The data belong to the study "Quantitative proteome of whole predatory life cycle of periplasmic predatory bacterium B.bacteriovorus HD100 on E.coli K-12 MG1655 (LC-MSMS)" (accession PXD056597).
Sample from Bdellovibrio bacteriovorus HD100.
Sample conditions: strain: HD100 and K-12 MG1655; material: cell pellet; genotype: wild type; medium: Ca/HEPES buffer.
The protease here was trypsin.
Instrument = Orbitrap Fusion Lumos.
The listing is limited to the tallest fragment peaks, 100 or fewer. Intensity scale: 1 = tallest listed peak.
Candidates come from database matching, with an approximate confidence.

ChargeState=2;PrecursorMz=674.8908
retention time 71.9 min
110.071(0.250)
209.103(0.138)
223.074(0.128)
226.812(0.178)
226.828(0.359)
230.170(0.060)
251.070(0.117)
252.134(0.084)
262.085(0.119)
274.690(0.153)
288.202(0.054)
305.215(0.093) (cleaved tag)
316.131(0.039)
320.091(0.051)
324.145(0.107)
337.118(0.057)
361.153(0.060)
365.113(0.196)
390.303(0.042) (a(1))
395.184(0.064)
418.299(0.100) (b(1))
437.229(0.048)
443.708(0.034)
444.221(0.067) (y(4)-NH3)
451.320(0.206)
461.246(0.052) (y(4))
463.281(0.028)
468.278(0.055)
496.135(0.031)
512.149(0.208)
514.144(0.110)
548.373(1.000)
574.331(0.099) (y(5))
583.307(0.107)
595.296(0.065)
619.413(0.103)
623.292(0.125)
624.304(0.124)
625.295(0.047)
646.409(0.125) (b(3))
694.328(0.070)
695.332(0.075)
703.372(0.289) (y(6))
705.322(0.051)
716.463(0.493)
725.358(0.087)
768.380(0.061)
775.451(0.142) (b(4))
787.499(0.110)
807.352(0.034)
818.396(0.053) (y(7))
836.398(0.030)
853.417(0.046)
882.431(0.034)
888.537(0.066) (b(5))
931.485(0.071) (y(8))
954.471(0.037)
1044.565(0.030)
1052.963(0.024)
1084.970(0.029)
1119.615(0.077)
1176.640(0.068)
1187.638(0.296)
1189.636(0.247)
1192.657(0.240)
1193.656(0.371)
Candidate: [+304.2071]-LLDELNATR (90%)
PTMs: a TMTpro tag on the N-terminus
Calculated monoisotopic mass: 1347.7683 Da
Mass error: -0.9 ppm
Bond coverage: 5 of 8
Species: Bdellovibrio bacteriovorus
Neutral mass: 1347.767 Da